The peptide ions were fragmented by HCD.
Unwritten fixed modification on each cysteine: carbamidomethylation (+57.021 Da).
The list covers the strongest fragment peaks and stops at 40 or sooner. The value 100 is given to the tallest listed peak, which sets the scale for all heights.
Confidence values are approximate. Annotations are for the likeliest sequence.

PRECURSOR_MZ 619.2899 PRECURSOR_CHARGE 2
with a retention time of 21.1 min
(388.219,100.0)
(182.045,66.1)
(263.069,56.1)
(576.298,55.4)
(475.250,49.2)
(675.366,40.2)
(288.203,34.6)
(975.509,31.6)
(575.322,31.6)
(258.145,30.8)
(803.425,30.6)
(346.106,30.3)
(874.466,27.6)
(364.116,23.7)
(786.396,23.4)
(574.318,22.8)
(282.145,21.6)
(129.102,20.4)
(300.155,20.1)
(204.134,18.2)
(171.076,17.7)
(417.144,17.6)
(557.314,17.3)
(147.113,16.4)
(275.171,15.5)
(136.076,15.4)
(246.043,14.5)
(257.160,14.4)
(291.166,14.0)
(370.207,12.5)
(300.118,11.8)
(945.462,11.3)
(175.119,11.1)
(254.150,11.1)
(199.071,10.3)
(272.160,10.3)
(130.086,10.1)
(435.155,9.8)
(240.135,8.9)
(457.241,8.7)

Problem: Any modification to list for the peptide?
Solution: Reportable modification: yes; oxidation on M2.

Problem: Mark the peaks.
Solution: {"147.113": "y1", "204.134": "y2", "291.166": "y3", "388.219": "y4", "475.250": "y5", "576.298": "y6", "675.366": "y7", "803.425": "y8", "874.466": "y9", "975.509": "y10", "263.069": "b2", "364.116": "b3", "435.155": "b4", "129.102": "y1-H2O", "130.086": "y1-NH3", "370.207": "y4-H2O", "457.241": "y5-H2O", "786.396": "y8-NH3", "199.071": "b2-CH4SO", "300.118": "b3-CH4SO", "346.106": "b3-H2O", "417.144": "b4-H2O"}

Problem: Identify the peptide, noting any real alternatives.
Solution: DM(+15.99)TAQVTSPSGK (secure, 99%)

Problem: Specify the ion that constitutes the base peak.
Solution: That's y4 at m/z 388.219, in other words the last 4 residues (PSGK), charge 1+.

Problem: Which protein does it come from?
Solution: Filamin-A (FLNA, P21333), residues 2173 to 2184 (shared; other genes: 1).

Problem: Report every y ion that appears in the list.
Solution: y1, y2, y3, y4, y5, y6, y7, y8, y9 and y10.